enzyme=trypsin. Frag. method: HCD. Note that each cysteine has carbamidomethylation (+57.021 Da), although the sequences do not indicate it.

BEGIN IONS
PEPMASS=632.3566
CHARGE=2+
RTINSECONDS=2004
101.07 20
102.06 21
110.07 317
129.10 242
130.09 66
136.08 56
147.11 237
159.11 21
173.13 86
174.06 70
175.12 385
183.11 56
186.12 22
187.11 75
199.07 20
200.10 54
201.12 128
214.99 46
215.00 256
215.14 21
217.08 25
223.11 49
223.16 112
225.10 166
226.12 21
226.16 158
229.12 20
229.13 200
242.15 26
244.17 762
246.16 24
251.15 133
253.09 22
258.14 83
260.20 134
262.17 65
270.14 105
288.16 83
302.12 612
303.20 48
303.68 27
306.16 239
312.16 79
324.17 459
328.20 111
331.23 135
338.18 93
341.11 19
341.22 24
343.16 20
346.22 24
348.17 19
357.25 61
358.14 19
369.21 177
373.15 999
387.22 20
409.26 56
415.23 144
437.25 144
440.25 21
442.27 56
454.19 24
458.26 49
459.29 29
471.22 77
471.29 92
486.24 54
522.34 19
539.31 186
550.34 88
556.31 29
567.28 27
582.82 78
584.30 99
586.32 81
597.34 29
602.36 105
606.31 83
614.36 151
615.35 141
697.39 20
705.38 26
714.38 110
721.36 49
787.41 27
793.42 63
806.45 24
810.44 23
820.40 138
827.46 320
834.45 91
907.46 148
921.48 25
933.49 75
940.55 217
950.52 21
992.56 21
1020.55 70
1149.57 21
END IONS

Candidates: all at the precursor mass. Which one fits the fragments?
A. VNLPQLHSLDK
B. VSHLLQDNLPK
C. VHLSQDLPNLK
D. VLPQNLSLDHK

Option: B; peptide: VSHLLQDNLPK. b and y ions matched to peaks: 2 for A, 17 for B, 7 for C and 2 for D.

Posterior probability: 99%
Matched peaks: imm Q at 101.07; imm H at 110.07; y1-H2O at 129.10; y1-NH3 at 130.09; y1 at 147.11; a2 at 159.11; b2 at 187.11; y2-H2O at 226.16; y2 at 244.17; b3-H2O at 306.16; b3 at 324.17; internal-SHL at 338.18; internal-DNL at 343.16; y3 at 357.25; internal-QDN at 358.14; a4 at 409.26; b4 at 437.25; internal-LQDN at 471.22; y4 at 471.29; a5 at 522.34; y9²⁺ at 539.31; b5 at 550.34; y10²⁺ at 582.82; y5 at 586.32; y6 at 714.38; b7 at 793.42; y7-NH3 at 810.44; y7 at 827.46; b8 at 907.46; y8 at 940.55; a9 at 992.56; b9 at 1020.55